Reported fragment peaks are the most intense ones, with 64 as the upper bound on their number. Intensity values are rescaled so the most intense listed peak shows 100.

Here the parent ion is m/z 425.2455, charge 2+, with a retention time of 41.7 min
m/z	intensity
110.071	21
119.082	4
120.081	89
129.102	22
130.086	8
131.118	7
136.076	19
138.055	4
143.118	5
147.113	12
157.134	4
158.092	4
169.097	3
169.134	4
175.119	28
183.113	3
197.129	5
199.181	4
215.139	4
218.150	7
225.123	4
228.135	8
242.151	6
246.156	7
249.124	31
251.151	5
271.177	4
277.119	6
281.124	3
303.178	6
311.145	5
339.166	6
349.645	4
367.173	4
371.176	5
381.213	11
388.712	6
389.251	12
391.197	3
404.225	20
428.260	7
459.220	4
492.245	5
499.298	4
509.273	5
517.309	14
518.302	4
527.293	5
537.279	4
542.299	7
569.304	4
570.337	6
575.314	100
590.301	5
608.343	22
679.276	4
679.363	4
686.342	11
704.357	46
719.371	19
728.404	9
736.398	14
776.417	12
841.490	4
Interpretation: IQVQYAK
Posterior probability: 0.99
Competing matches: n/a
Modified residues: none | Elemental formula: C39H64N10O11 | Monoisotopic mass: 848.4756 Da | Cleavages seen: 6 of 6 | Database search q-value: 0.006 | Measured neutral mass: 848.476 Da
Annotated peaks:
129.102  y1-H2O
130.086  y1-NH3
136.076  Y immonium
147.113  y1
218.150  y2
225.123  b2-NH3
242.151  b2
381.213  y3
492.245  y4-NH3
509.273  y4
608.343  y5
686.342  b6-NH3
719.371  y6-NH3
736.398  y6

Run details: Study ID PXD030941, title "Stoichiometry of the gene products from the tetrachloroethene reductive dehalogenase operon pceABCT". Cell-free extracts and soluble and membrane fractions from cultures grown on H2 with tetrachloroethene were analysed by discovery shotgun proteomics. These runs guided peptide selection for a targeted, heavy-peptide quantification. Sonication lysis, ultracentrifugation into soluble and membrane fractions, RapiGest, reduction/alkylation, Trypsin/LysC digestion, C18 stage tip; nanoLC C18 150 min gradient on Orbitrap Exploris 480, DDA top10 HCD. Enzyme: trypsin. The instrument in this experiment was Orbitrap Exploris 480.